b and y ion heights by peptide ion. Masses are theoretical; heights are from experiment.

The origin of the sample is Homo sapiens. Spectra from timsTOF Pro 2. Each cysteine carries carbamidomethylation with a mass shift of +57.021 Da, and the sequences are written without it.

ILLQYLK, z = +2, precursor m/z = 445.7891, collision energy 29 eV
260.197: 34 <y2>
340.259: 24 <b3>
423.260: 30 <y3>
551.319: 26 <y4>
631.381: 31 <b5>
664.403: 100 <y5>
777.487: 43 <y6>

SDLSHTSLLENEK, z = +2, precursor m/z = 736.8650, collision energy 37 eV
316.150: 40 <b3>
390.198: 49 <y3>
403.182: 28 <b4>
519.241: 46 <y4>
540.241: 30 <b5>
632.325: 32 <y5>
641.289: 28 <b6>
728.321: 26 <b7>
745.409: 17 <y6>
832.441: 24 <y7>
841.405: 26 <b8>
933.489: 100 <y8>
954.489: 21 <b9>
1070.548: 16 <y9>
1083.532: 28 <b10>
1157.580: 38 <y10>

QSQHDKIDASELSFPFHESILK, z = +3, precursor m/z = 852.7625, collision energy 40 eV
437.245: 92 <y7++>
460.313: 61 <y4>
485.771: 100 <y8++>
555.762: 5 <b10++>
559.306: 87 <y9++>
589.356: 44 <y5>
596.242: 41 <b5>
602.822: 76 <y10++>
659.364: 12 <y11++>
676.826: 79 <b12++>
726.414: 48 <y6>
767.401: 62 <y13++>
837.421: 40 <b7>
970.536: 57 <y8>
1023.485: 24 <b9>
1038.536: 84 <y18++>
1117.604: 62 <y9>
1149.045: 56 <b20++>
1204.636: 23 <y10>

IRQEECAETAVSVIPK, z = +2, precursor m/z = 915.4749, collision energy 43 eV
244.166: 100 <y2>
270.192: 27 <b2>
543.350: 81 <y5>
642.419: 95 <y6>
656.336: 97 <b5>
814.503: 60 <y8>
816.367: 53 <b6>
1016.447: 49 <b8>
1117.494: 36 <b9>
1188.531: 32 <b10>